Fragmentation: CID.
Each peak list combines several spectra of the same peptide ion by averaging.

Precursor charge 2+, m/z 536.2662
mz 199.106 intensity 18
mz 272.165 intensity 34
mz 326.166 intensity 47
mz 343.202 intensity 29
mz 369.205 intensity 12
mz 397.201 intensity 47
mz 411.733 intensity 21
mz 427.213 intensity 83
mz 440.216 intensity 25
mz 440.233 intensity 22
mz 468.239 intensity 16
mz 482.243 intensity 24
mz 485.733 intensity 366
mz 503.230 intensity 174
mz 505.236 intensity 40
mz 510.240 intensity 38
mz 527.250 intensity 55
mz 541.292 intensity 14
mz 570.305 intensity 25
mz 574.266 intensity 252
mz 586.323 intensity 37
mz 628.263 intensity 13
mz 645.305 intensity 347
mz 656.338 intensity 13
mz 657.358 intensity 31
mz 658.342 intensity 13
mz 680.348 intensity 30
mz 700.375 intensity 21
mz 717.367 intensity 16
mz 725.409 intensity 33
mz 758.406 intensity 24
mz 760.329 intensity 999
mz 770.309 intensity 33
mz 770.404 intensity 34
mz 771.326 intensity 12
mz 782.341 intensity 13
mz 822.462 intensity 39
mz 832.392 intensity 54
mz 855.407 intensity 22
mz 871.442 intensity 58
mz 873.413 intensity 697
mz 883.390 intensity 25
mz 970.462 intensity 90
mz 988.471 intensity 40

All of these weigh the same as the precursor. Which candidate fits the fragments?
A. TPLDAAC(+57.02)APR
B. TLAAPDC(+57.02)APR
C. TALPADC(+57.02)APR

TPLDAAC(+57.02)APR, labeled A. A count of matched b and y ions gives 11 for A, 5 for B and 5 for C.

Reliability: 0.99
Peak assignments: b2 (199.106) | y2 (272.165) | PLD internal (326.166) | y3 (343.202) | PLDA internal (397.201) | b4 (427.213) | PLDAA internal (468.239) | y9 2+ (485.733) | y4 (503.230) | precursor-H2O 2+ (527.250) | y5 (574.266) | PLDAAC(+57.02) internal (628.263) | y6 (645.305) | y7 (760.329) | b8-H2O (782.341) | y8-H2O (855.407) | y8 (873.413) | y9 (970.462)